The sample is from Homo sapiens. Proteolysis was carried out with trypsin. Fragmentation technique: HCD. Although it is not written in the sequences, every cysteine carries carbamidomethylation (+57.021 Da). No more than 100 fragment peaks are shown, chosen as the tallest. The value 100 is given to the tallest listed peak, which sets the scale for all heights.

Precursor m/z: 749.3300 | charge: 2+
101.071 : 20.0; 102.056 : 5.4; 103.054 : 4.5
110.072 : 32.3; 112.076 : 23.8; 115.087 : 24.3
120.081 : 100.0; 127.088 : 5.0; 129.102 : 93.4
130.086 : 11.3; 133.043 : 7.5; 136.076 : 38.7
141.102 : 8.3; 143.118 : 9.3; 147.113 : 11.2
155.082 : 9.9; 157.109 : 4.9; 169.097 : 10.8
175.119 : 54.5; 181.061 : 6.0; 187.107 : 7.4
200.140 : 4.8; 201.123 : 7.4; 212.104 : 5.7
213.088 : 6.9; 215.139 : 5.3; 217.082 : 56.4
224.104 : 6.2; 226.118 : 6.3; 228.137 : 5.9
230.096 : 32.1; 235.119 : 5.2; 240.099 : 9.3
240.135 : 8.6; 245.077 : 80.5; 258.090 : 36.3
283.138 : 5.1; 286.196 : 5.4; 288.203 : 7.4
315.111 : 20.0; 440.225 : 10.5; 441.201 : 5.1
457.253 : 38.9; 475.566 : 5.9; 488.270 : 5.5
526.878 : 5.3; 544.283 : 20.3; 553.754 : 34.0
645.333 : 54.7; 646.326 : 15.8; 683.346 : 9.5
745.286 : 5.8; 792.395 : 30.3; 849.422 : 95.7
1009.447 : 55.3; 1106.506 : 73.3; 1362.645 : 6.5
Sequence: DEFPCGFTSPANR
Probability: 90%
Elemental formula: C64H92N18O22S
Precursor error: +6.7 ppm
Explained intensity: 65%
Bonds covered: 9 of 12
From protein: Dedicator of cytokinesis protein 11 (DOCK11, Q5JSL3)
Assignments: 175.12 y1, 457.25 y4, 544.28 y5, 645.33 y6, 792.40 y7, 849.42 y8, 1009.45 y9, 1106.51 y10, 553.75 y10 2+, 245.08 b2, 157.11 y1-H2O, 440.23 y4-NH3, 217.08 a2, 141.10 int PA-CO, 169.10 int PA, 230.10 int PC-CO, 258.09 int PC, 283.14 int PAN, 315.11 int PCG, 102.06 Imm-E, 120.08 Imm-F, 133.04 Imm-C(cam)